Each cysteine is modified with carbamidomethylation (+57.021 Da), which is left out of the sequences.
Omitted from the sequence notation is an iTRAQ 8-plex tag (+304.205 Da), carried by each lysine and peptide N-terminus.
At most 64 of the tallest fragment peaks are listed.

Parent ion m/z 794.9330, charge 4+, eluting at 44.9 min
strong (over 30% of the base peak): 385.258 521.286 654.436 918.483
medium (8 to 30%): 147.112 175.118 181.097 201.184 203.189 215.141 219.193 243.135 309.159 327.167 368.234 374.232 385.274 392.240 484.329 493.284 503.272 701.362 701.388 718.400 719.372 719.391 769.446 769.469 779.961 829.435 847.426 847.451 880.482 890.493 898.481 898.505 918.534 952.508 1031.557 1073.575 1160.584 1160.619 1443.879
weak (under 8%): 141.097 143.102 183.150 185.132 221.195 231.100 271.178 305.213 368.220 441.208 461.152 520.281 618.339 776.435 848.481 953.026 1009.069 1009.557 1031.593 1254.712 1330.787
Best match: SEPTQALELTEDDIKEDGIVPLR
P(correct): 99%
Mods: only the fixed ones; Cleavages seen: 18 of 22; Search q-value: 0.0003; Protein: Thioredoxin-like protein 1 (Txnl1, Q8CDN6); Observed mass: 3175.703 Da; Order not fixed by the main ion series: T10-D12, G18-I19, P21-L22
What each peak is: 175.118 = y1, 215.141 = LT internal, 243.135 = LE internal, 271.178 = y2-NH3, 305.213 = cleaved tag, 327.167 = PTQ internal, 368.234 = y3-NH3, 385.258 = y3, 392.240 = b1, 461.152 = TEDD internal, 484.329 = y4, 493.284 = a2, 503.272 = b2-H2O, 521.286 = b2, 618.339 = b3, 654.436 = y6, 701.388 = b4-H2O, 719.391 = b4, 769.446 = y7, 779.961 = y11++, 829.435 = b5-H2O, 847.451 = b5, 880.482 = y8-H2O, 890.493 = a6, 898.505 = y8, 918.483 = b6, 952.508 = y14++, 1009.069 = y15++, 1031.557 = b7, 1073.575 = y16++, 1160.619 = b8, 1330.787 = y9, 1443.879 = y10

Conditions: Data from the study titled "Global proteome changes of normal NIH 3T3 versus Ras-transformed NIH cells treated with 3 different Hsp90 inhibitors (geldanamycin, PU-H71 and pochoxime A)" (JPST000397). Sample organism: Mus musculus. Sample details: material: cultured fibroblast cells; time: 24 h treatment; medium: DMEM with 10% fetal bovine serum; mixed in run: normal NIH-3T3 and Ras-transformed NIH-3T3 cells treated with vehicle (DMSO), geldanamycin, PU-H71 or pochoxime A. Proteolysis: trypsin. Acquisition was done on TripleTOF 5600.